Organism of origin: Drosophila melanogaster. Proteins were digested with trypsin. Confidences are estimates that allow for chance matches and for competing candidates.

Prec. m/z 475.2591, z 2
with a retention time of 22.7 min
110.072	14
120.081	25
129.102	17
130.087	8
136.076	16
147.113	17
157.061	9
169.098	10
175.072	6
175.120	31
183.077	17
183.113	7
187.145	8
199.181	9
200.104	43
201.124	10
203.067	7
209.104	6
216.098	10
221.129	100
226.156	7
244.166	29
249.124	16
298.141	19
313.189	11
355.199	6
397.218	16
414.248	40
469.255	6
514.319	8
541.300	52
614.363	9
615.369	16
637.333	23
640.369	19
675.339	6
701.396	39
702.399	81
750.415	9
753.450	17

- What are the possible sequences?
  TFSTVPAAR (almost certain, 98%)

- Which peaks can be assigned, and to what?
  120.081 = imm(F); 175.120 = y1+; 221.129 = a2+; 249.124 = b2+; 397.218 = y4-NH3+; 414.248 = y4+; 614.363 = y6+; 701.396 = y7+

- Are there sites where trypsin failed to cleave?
  Zero missed sites.

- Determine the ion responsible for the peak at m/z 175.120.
  The ion y1+ accounts for m/z 175.120: the last residue (R), charge 1+.

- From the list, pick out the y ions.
  y1, y4, y6 and y7.